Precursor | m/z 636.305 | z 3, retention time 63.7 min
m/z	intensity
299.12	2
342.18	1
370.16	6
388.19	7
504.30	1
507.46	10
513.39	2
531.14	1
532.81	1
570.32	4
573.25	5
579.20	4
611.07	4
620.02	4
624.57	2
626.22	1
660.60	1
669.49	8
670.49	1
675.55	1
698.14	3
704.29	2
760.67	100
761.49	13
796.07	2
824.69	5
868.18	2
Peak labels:
760.67  y16(2+)
507.46  y16(3+)
669.49  y7 or b15(2+)
388.19  b5
370.16  b5-H2O
824.69  y18(2+)
579.20  y19(3+)
620.02  b14(2+)
570.32  y6
698.14  b16(2+)
704.29  y15(2+)
868.18  y19(2+)
Assignment: GDSGAP(ox)GERGPP(ox)GAVGPSGPR - 65%; else GDSGAP(ox)GERGP(ox)PGAVGPSGPR - 10%
These differ only in where the modification sits.

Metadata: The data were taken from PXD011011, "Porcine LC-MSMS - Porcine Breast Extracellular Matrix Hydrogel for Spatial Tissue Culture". Species sampled: Sus scrofa domesticus. The sample: material: decellularized breast fatty tissue extracellular matrix. The digest was prepared with trypsin. Mass spectrometer: LTQ Orbitrap Elite. Fragment tolerance: 0.5 m/z.